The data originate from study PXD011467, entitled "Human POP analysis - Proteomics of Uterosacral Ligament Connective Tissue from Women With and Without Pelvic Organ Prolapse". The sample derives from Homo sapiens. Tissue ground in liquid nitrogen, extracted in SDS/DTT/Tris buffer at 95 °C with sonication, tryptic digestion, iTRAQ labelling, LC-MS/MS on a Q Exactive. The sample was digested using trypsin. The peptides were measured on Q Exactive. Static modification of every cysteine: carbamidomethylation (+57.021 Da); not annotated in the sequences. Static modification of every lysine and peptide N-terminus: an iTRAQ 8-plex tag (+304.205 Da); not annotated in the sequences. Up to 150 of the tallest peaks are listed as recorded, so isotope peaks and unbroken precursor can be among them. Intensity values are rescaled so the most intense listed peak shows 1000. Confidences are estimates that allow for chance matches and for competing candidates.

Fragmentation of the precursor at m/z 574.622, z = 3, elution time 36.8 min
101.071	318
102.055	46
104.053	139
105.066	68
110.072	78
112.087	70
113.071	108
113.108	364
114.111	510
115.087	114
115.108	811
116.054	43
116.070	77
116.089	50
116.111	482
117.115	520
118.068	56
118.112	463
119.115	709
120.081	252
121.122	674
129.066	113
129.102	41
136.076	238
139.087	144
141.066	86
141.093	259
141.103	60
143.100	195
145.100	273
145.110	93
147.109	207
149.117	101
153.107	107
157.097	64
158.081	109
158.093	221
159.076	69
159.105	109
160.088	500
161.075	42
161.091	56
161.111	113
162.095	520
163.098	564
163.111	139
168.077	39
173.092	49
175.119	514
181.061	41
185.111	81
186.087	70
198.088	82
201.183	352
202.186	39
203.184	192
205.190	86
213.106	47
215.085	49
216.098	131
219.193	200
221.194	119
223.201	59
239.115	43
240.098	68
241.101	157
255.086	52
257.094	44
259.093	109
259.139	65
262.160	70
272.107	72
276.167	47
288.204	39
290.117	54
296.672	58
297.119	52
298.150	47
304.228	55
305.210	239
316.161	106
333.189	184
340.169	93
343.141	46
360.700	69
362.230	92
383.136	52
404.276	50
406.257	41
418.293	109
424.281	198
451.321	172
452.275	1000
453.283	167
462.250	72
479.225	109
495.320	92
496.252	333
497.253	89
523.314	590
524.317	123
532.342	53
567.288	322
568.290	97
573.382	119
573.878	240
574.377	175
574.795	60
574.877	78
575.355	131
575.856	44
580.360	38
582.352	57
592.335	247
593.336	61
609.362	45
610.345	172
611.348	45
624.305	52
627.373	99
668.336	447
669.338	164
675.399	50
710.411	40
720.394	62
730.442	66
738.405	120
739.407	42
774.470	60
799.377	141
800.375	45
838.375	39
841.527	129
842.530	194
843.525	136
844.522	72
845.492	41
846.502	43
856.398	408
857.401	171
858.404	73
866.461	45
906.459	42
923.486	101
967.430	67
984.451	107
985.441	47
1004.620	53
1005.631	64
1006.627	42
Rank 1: FASQQGMTAYGTR (very strong)
Molecular formula: C67[13C]7H116N21[15N]O23S
Theoretical neutral mass: 1720.8510 Da
Intensity explained: 57%
Bond coverage: 12 of 12
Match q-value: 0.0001
Source protein: Calponin-1 (CNN1, P51911)
Order not shown by the fragments: none
Fragment ions: imm(Q) (101.07), imm(M) (104.05), imm(R-17) (112.09), tag reporter (113.11), tag reporter (114.11), tag reporter (115.11), tag reporter (116.11), tag reporter (117.12), tag reporter (118.11), tag reporter (119.12), tag reporter (121.12), imm(Y) (136.08), internal-AS-18 (141.07), y1-17 (158.09), internal-AS (159.08), internal-TA (173.09), y1 (175.12), internal-QG (186.09), internal-SQ-18 (198.09), internal-SQ (216.10), y2-17 (259.14), internal-GMT-18 (272.11), y2 (276.17), internal-GMT (290.12), whole tag (305.21), y3-17 (316.16), y3 (333.19), a1 (424.28), b1 (452.28), b1 M+1 (453.28), y4-17 (479.23), a2 (495.32), y4 (496.25), y4 M+1 (497.25), b2 (523.31), b2 M+1 (524.32), y5 (567.29), y5 M+1 (568.29), a3 (582.35), b3-18 (592.34), b3-18 M+1 (593.34), b3 (610.35), b3 M+1 (611.35), y6 (668.34), y6 M+1 (669.34), a4 (710.41), b4-18 (720.39), b4 (738.41), b4 M+1 (739.41), y7 (799.38), y7 M+1 (800.38), y8-18 (838.38), y8 (856.40), y8 M+1 (857.40), y8 M+2 (858.40), b5 (866.46), b6-17 (906.46), b6 (923.49), y9-17 (967.43), y9 (984.45)